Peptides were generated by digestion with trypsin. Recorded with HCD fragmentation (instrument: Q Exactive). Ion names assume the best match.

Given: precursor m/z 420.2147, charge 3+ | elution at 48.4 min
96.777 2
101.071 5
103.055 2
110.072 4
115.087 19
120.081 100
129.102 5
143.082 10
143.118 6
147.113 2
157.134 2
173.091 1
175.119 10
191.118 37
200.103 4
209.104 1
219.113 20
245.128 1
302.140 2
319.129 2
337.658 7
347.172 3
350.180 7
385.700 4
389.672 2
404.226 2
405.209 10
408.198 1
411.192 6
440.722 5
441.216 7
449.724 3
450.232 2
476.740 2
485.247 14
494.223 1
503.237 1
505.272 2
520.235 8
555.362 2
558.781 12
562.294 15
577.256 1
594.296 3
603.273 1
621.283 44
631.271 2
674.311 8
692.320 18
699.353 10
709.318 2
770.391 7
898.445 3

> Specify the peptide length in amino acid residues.
The peptide is 13 residues long.

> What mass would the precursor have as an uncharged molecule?
Mass (neutral) 1257.622 Da, computed as (m/z − 1.00728) × 3.

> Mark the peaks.
immonium F at 120.08; internal-AF-CO at 191.12; internal-AF at 219.11; a2 at 115.09; y6 at 562.29; y10 2+ at 485.25; y11 2+ at 558.78; b2 at 143.08; y1 at 175.12; y7 at 699.35; y7 2+ at 350.18; y9-NH3 2+ at 441.22; y8 at 770.39; y9-H2O 2+ at 440.72; immonium Q at 101.07; internal-AQ at 200.10; immonium H at 110.07; y8 2+ at 385.70; y9 2+ at 449.72; internal-FAQ at 347.17; y12 2+ at 594.30; y9 at 898.45; y5 at 505.27; y4 at 404.23; internal-TA at 173.09; internal-AQAH at 408.20; internal-AH at 209.10

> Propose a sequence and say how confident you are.
AAFAQAHGTAASR (99%)

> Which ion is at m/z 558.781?
At m/z 558.781: y11 2+, corresponding to the last 11 residues (FAQAHGTAASR), charge 2+.

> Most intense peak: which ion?
The identity of the m/z 120.081 peak is immonium F: the immonium ion of phenylalanine.

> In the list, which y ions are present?
y1, y4, y5, y6, y7, y8, y9, y10, y11 and y12.

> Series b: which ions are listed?
b2.